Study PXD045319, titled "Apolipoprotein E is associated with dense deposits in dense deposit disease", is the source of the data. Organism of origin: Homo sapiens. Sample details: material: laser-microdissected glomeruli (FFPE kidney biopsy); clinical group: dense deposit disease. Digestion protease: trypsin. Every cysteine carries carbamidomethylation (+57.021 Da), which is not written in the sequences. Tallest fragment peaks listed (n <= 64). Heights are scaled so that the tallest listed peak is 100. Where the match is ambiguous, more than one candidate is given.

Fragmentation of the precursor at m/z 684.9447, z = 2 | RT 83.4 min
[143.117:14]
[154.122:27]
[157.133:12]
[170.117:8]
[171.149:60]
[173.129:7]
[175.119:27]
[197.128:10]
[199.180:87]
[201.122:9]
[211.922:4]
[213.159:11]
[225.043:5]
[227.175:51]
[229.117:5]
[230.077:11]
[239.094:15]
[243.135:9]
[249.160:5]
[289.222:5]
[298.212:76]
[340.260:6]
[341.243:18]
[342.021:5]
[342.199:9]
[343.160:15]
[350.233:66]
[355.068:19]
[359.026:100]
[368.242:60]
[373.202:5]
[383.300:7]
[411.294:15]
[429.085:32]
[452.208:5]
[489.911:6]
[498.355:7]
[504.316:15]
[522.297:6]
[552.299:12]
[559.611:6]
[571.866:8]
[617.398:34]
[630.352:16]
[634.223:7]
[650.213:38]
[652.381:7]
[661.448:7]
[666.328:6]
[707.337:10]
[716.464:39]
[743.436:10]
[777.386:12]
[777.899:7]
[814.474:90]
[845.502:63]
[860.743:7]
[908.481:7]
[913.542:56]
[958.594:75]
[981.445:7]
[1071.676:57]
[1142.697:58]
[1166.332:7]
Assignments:
- y2, 289.222
- y4, 504.316
- y5, 617.398
- y6, 716.464
- y7, 845.502
- y8, 958.594
- y9, 1071.676
- y10, 1142.697
- y10 2+, 571.866
- b2, 227.175
- b3, 298.212
- b4, 411.294
- y1-H2O, 143.117
- a2, 199.180
- a4, 383.300
Rank 1: LIALLEVLSQKK[+14.0157]
Confidence in the match: leaning
Competing matches: LIALLEVLSQK[+14.0157]K [doubtful]
These differ only in where the modification sits.
From protein: Filamin-A (FLNA, P21333)
Neutral mass: 1367.875 Da